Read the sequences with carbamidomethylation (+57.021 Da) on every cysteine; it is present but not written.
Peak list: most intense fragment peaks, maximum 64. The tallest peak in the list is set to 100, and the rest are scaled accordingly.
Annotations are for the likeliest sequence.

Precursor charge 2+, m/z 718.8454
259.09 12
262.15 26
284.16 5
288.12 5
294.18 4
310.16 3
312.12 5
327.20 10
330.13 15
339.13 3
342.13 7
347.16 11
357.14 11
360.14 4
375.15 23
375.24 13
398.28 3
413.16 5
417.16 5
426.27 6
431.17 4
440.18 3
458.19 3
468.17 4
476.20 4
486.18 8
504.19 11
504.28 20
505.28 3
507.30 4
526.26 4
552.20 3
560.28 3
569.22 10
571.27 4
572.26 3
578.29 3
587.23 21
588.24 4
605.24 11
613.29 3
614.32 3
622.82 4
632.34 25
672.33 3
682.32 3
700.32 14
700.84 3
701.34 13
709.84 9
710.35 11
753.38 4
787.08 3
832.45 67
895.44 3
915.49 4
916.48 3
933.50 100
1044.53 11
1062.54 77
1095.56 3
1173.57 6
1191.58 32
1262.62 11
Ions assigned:
y2	262.15
y3	375.24
y4	504.28
y5	632.34
y7	832.45
y8	933.50
y9	1062.54
y10	1191.58
y11	1262.62
b4	375.15
b5	504.19
b6	605.24
y8-H2O	915.49
y9-H2O	1044.53
y10-H2O	1173.57
y11-H2O 2+	622.82
b4-H2O	357.14
b5-H2O	486.18
b6-H2O	587.23
b7-H2O	700.32
a4	347.16
p-H2O 2+	709.84
internal EE	259.09
internal SAE	288.12
internal AEE-H2O	312.12
internal AEE	330.13
internal SAEE	417.16
Top hit: SSAEETISQEISR (prob. 99%)
Modified residues: none | Theoretical neutral mass: 1435.6791 Da | Backbone bonds with an ion: 9 of 12 | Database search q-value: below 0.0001 | From protein: histidine kinase (MXAN_3606, Q1D6C9) | Protein positions: 480-492 | Neutral mass: 1435.676 Da

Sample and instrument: This sample is of Myxococcus xanthus origin. The proteins underwent trypsin digestion. Instrument: Orbitrap Exploris 480 (fragmentation by HCD).